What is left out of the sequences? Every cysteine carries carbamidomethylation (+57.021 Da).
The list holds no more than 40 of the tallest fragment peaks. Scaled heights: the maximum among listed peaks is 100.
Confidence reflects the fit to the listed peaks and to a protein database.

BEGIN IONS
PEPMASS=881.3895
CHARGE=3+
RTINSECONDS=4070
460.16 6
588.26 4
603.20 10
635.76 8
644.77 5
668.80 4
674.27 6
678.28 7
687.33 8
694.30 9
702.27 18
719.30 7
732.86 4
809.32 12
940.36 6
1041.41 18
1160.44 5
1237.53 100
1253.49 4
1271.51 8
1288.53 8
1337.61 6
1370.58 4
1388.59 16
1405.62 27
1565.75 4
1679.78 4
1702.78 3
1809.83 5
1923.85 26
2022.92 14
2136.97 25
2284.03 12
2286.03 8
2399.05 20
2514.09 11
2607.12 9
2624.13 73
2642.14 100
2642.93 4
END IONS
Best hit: QDDFNVDENTKVPVTMMNMEER
Match confidence: 99%
Modified residues: none
Formula: C108H172N30O41S3
Intensity explained: 77%
Backbone bonds with an ion: 15 of 21
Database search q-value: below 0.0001
Source protein: Thyroxine-binding globulin (LOC116062600, A0A8D0A8G9)
Protein positions: 242-263
Observed mass: 2641.147 Da
What each peak is: DENT internal (460.16), b_5-NH3 (603.20), b_11-H2O++ (644.77), y_11++ (668.80), y_5 (678.28), b_12-H2O++ (694.30), b_6-NH3 (702.27), b_6 (719.30), y_12++ (732.86), y_6 (809.32), y_7 (940.36), y_8 (1041.41), b_10-H2O (1160.44), y_10 (1237.53), b_11-H2O (1288.53), b_12-NH3 (1388.59), b_12 (1405.62), y_13 (1565.75), y_14 (1679.78), b_15 (1702.78), y_16 (1923.85), y_17 (2022.92), y_18 (2136.97), y_19 (2284.03), y_20 (2399.05), y_21 (2514.09), prec (2642.14)

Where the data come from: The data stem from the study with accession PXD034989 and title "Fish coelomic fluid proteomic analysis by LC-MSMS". Proteins were proteolysed with trypsin. MS used: timsTOF Pro.